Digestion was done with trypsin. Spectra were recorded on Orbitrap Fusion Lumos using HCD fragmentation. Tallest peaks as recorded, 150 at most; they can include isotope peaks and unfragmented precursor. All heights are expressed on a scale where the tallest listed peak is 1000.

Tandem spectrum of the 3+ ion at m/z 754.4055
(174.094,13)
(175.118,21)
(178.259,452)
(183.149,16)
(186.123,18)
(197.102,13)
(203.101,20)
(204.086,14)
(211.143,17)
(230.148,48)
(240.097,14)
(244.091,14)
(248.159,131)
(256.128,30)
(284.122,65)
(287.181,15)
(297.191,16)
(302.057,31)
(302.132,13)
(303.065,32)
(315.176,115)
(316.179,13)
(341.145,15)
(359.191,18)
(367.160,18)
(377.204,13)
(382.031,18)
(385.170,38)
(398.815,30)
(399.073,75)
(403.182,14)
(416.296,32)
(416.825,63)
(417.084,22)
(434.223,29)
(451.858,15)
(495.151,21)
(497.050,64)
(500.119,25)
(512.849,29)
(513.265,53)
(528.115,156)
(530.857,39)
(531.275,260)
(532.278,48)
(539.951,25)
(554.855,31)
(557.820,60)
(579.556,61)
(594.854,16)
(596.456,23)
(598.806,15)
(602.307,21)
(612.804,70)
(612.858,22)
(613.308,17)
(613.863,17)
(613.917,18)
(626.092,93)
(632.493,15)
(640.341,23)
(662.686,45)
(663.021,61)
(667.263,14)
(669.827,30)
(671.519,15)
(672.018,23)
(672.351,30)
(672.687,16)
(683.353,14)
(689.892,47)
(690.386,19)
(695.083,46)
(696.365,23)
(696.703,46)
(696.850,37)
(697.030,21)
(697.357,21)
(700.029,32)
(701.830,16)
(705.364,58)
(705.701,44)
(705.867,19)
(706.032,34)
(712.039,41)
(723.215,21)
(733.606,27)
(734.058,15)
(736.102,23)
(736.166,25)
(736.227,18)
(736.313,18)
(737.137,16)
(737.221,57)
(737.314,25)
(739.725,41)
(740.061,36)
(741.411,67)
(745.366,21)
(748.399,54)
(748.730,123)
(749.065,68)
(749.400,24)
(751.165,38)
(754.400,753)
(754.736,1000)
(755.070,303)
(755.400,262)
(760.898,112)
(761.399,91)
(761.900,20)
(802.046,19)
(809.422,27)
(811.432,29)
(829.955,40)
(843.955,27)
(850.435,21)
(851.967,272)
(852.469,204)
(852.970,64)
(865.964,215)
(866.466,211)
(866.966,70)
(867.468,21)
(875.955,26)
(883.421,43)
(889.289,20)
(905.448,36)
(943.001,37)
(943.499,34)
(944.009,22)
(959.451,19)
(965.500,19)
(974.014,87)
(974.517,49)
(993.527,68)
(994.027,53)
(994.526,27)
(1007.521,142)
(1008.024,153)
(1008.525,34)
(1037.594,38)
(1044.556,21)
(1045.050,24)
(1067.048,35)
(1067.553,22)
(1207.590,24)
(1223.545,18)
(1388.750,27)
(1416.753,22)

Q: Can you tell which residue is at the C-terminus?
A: K = lysine.

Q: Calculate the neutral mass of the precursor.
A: 2260.195 Da, which is the difference m/z − 1.00728 multiplied by 3.

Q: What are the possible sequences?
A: TGRPVENEGQRPAKPLPGETK
Confidence: 99%
Other possibilities: none

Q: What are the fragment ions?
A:
- y2-H2O, 230.148
- y2, 248.159
- int(PGE), 284.122
- a3, 287.181
- int(PAK), 297.191
- b3, 315.176
- b3 isotope, 316.179
- y3-H2O, 359.191
- y3, 377.204
- int(PGET), 385.170
- y4, 434.223
- y5-H2O, 513.265
- y5, 531.275
- y5 isotope, 532.278
- b11++, 612.804
- b11++ isotope, 613.308
- b6, 640.341
- y13++, 689.892
- b13++, 696.850
- b13++ isotope, 697.357
- y7, 741.411
- p-H2O+++, 748.399
- p-NH3+++, 748.730
- p-NH3+++ isotope, 749.065
- p-NH3+++ 2nd isotope, 749.400
- p+++, 754.400
- p+++ isotope, 754.736
- p+++ 2nd isotope, 755.070
- p+++ 3rd isotope, 755.400
- b14++, 760.898
- b14++ isotope, 761.399
- b14++ 2nd isotope, 761.900
- b15++, 809.422
- y15++, 811.432
- b16++, 865.964
- b16++ isotope, 866.466
- b16++ 2nd isotope, 866.966
- b16++ 3rd isotope, 867.468
- y16++, 875.955
- b8, 883.421
- b18++, 943.001
- b18++ isotope, 943.499
- b18++ 2nd isotope, 944.009
- y18-NH3++, 965.500
- y18++, 974.014
- y18++ isotope, 974.517
- b19++, 1007.521
- b19++ isotope, 1008.024
- b19++ 2nd isotope, 1008.525
- y10, 1037.594

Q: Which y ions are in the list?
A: y2, y3, y4, y5, y7, y10, y13, y15, y16 and y18.

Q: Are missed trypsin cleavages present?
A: Zero.

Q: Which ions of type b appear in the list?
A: b3, b6, b8, b11, b13, b14, b15, b16, b18 and b19.

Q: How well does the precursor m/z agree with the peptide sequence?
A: The mass error is +1.0 ppm, as the calculated m/z is 754.4047.